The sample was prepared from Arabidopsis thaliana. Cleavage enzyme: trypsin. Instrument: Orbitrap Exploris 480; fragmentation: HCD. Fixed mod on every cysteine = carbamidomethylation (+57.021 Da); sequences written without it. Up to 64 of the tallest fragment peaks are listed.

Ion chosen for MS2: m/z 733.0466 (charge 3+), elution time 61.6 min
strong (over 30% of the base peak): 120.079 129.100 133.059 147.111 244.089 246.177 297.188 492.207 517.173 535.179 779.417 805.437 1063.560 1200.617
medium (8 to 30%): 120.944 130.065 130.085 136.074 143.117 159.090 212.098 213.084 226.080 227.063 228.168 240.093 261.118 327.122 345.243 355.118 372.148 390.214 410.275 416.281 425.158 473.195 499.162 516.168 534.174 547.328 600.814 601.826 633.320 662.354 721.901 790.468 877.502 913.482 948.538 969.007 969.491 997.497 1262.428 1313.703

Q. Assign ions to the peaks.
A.
- 244.089: b2+
- 129.100: y1-H2O+
- 805.437: y15++
- 120.079: immonium F
- 147.111: y1+
- 246.177: y2+
- 297.188: PAK internal
- 1200.617: y11+
- 1063.560: y10+
- 877.502: y8+
- 227.063: b2-NH3+
- 948.538: y9+
- 372.148: b3+
- 226.080: b2-H2O+
- 913.482: y17++
- 1313.703: y12+
- 662.354: PAKIHD internal
- 600.814: y11++
- 130.085: y1-NH3+
- 969.007: y18-NH3++
- 473.195: b4+
- 345.243: y3+
- 355.118: b3-NH3+
- 790.468: y7+
- 547.328: PAKIH internal
- 213.084: DP internal
- 416.281: y4+
- 228.168: y2-H2O+

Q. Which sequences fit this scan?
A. DQQTDPAKIHDASFLNAVVK
Reliability: 99%

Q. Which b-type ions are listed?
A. b2, b3 and b4.